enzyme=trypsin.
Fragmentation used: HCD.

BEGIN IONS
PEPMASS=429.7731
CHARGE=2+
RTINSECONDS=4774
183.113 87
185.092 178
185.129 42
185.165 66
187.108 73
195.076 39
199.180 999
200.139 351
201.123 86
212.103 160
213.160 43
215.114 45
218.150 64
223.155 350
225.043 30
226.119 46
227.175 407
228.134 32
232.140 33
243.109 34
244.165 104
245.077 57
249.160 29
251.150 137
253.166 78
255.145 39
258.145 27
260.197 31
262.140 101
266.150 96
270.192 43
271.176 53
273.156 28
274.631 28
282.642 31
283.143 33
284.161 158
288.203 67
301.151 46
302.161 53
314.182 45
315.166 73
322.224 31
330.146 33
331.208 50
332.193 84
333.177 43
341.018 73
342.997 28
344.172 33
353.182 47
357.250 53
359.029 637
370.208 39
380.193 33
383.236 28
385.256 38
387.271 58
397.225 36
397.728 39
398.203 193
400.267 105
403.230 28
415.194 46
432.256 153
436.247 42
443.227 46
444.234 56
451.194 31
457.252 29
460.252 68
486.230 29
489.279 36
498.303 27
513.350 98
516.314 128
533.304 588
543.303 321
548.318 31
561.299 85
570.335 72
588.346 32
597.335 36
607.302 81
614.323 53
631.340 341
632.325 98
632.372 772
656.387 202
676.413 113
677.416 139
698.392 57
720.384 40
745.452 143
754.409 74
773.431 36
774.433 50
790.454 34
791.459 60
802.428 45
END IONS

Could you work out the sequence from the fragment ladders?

The precursor ion (m/z 429.7731, charge 2+) has a neutral mass of 857.532 Da.

Here is the y series, read from the C-terminus and starting from water plus a proton (19.018):
y2 232.140: +213.122 = a gap consistent with G + R, or N + V
y3 331.208: +99.068 = V
y4 432.256: +101.048 = T
y5 533.304: +101.048 = T
y6 632.372: +99.068 = V
y7 745.452: +113.080 = L/I
From the final y ion to the whole peptide (MH+): 113.09 = L/I

Together the steps give LLVTTV<gap 213.122>, with each open stretch written as its mass. Read L as L or I.

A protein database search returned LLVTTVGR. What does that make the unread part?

The gap of 213.122 is GR, calculated 213.123.
Peptide mass: 857.533 Da (calculated).

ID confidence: 99%
Annotation:
199.180 a2
215.114 y2-NH3
227.175 b2
232.140 y2
258.145 TVG internal
314.182 y3-NH3
331.208 y3
432.256 y4
533.304 y5
632.372 y6
745.452 y7